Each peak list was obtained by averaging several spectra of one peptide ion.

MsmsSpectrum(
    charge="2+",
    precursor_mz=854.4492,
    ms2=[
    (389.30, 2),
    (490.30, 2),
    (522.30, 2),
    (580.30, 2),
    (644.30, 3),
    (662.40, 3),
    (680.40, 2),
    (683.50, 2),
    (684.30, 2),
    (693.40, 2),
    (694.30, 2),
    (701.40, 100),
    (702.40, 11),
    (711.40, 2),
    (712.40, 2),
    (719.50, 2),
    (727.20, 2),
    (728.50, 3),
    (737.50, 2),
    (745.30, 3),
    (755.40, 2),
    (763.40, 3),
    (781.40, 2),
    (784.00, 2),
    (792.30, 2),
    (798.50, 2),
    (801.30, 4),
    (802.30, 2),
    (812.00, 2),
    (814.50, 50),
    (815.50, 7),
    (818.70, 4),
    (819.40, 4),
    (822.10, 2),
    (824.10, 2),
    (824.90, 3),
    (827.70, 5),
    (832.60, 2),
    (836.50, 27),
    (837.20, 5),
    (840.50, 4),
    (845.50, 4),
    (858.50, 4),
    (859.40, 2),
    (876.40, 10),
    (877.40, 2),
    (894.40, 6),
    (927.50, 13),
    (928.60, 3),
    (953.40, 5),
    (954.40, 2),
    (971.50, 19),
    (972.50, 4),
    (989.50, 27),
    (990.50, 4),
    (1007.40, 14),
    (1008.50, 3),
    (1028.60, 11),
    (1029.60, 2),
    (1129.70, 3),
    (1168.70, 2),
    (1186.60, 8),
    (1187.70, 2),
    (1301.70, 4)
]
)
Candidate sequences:
1. FSTADGTTLLPNTTLR: near certain, 99%
Modified residues: none | Chemical formula: C74H122N20O26 | Theoretical neutral mass: 1706.8839 Da | Cleavages seen: 8 of 15 | Protein's organism: Schizosaccharomyces pombe | Residues whose order the peaks leave open: F1-S2, T3-D5, P11-N12, T13-R16
Marked peaks:
490.30: y4
522.30: b5
662.40: b7-H2O
701.40: y6
702.40: y6+i
737.50: y14^2
763.40: b8-H2O
781.40: b8
814.50: y7
815.50: y7+i
845.50: precursor-H2O^2
876.40: b9-H2O
894.40: b9
927.50: y8
928.60: y8+i
989.50: b10-H2O
990.50: b10-H2O+i
1007.40: b10
1008.50: b10+i
1028.60: y9
1029.60: y9+i
1129.70: y10
1168.70: y11-H2O
1186.60: y11
1187.70: y11+i

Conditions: The sample material stems from Schizosaccharomyces pombe. Precursors were fragmented using CID. Fragment m/z values are accurate only to about 0.5.